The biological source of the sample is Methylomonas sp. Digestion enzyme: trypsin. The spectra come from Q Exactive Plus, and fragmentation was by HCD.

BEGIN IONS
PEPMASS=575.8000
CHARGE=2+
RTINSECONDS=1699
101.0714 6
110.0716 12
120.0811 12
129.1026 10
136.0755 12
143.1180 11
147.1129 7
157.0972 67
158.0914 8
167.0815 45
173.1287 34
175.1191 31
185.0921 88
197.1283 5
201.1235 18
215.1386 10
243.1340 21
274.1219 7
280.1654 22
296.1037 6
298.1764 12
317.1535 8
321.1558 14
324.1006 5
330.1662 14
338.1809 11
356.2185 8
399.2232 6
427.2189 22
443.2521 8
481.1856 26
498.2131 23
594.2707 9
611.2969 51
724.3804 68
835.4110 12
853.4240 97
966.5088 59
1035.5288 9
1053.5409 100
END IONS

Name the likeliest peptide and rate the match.
- PSIEIIC(+57.02)YR	0.99

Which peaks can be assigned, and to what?
136.0755 [immonium Y]; 157.0972 [a2]; 158.0914 [y1-NH3]; 167.0815 [b2-H2O]; 173.1287 [int. SI-CO]; 175.1191 [y1]; 185.0921 [b2]; 201.1235 [int. SI]; 215.1386 [int. IE-CO]; 243.1340 [int. IE]; 274.1219 [int. IC(+57.02)]; 280.1654 [b3-H2O]; 298.1764 [b3]; 321.1558 [y2-NH3]; 324.1006 [int. C(+57.02)Y]; 330.1662 [int. SIE]; 338.1809 [y2]; 356.2185 [int. IEI]; 399.2232 [a4]; 427.2189 [b4]; 443.2521 [int. SIEI]; 481.1856 [y3-NH3]; 498.2131 [y3]; 594.2707 [y4-NH3]; 611.2969 [y4]; 724.3804 [y5]; 835.4110 [y6-H2O]; 853.4240 [y6]; 966.5088 [y7]; 1035.5288 [y8-H2O]; 1053.5409 [y8]

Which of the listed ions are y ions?
y1, y2, y3, y4, y5, y6, y7 and y8.

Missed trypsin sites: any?
The peptide contains none.